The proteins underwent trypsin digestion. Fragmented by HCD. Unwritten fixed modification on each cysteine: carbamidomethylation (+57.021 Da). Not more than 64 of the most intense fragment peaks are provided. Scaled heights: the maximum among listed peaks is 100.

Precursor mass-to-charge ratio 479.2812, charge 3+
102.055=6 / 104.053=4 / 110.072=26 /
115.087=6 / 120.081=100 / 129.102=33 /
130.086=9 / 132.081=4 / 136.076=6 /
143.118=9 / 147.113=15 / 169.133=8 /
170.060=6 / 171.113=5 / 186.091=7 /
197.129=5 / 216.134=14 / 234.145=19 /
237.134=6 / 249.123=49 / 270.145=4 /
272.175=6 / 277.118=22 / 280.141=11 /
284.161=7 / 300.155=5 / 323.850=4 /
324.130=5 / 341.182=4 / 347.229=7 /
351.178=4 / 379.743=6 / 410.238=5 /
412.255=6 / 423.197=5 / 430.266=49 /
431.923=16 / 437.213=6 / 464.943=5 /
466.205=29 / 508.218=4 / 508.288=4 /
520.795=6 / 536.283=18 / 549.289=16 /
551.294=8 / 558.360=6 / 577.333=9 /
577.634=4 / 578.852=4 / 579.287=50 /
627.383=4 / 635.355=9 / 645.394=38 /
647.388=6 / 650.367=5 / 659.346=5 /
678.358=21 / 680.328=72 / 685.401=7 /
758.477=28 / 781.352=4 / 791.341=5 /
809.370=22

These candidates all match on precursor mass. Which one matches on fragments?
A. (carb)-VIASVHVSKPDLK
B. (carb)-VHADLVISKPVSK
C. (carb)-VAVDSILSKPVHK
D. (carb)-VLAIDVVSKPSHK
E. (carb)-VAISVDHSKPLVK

It's B: (carb)-VHADLVISKPVSK.

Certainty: very strong
Marked peaks:
Imm-H 110.07
a1 115.09
y1-H2O 129.10
y1-NH3 130.09
y1 147.11
y2-H2O 216.13
y2 234.15
b2 280.14
int. PVS 284.16
int. ADL 300.16
int. HAD 324.13
b3 351.18
y7++ 379.74
y4-H2O 412.26
y4 430.27
y12+++ 431.92
int. HADL 437.21
b4 466.21
a5 551.29
y5 558.36
y11++ 578.85
b5 579.29
y6-H2O 627.38
y6 645.39
b6 678.36
y7 758.48
Likely co-fragmented peptide: FEMSDSLK (2+), giving b2 277.12, y3 347.23, y5 549.29, y6 680.33, y7 809.37